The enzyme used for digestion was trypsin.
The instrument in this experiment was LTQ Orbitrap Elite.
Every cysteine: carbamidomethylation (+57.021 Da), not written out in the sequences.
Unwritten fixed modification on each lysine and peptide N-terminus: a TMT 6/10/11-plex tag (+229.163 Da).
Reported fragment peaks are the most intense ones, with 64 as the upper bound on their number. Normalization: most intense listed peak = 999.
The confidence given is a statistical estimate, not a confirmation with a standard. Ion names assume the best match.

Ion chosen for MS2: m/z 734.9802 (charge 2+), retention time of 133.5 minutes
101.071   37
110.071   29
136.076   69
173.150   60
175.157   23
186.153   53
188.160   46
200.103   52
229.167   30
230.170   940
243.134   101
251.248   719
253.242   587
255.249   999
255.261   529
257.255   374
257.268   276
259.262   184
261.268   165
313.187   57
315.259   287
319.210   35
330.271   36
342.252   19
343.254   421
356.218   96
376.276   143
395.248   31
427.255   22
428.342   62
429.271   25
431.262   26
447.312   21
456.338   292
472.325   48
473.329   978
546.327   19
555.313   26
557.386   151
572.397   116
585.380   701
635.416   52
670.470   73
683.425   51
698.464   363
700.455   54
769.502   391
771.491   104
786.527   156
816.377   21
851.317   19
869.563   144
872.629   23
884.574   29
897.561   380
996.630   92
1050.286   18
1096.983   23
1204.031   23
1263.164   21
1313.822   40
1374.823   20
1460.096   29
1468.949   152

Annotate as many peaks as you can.
376.276 is y1 +K, 473.329 is y2 +P, 572.397 is y3 +V, 700.455 is y4 +Q, 771.491 is y5 +A, 884.574 is y6 +I, 343.254 is b1 +L, 456.338 is b2 +L, 585.380 is b3 +E, 698.464 is b4 +I, 769.502 is b5 +A, 897.561 is b6 +Q, 996.630 is b7 +V, 683.425 is y4-NH3, 315.259 is a1, 428.342 is a2, 557.386 is a3, 670.470 is a4, 869.563 is a6, 1468.949 is precursor, 200.103 is internal AQ, 243.134 is internal LE, 313.187 is internal IAQ, 356.218 is internal LEI, 427.255 is internal LEIA, 101.071 is immonium Q, 230.170 is intact tag

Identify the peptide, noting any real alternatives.
LLEIAQVPK (99%)